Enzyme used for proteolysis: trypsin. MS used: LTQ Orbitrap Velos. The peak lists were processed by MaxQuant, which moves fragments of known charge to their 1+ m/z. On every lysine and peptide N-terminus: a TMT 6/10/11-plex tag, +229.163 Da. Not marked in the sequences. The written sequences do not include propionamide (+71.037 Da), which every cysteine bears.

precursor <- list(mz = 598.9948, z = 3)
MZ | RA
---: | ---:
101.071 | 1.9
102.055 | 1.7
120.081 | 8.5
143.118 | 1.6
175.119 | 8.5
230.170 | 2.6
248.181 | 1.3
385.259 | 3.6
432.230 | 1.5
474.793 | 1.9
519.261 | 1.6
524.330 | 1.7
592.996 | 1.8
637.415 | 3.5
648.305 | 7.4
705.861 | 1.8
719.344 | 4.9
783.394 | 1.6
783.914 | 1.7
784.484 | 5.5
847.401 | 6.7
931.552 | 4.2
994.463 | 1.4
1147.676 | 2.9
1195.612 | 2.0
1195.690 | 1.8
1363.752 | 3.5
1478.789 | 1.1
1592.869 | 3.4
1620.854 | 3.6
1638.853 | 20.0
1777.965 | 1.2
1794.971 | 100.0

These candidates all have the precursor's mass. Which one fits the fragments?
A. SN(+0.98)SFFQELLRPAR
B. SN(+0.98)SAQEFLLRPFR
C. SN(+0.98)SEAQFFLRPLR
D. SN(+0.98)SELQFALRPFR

C, namely SN(+0.98)SEAQFFLRPLR. Totals of matched b and y ions: 6 for A, 9 for B, 14 for C and 8 for D.

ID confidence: near certain, 98%
Annotated peaks:
ion	m/z
y1	175.119
y3	385.259
y7++	474.793
y9	1147.676
y11	1363.752
y12	1478.789
b2	432.230
b3	519.261
b4	648.305
b5	719.344
b6	847.401
b7	994.463
b10++	705.861
b12	1620.854
y4-NH3	524.330
y5-NH3	637.415
y6-NH3	784.484
y7-NH3	931.552
a12	1592.869
precursor-H2O+++	592.996
precursor	1794.971
imm Q	101.071
imm E	102.055
imm F	120.081
cleaved tag	230.170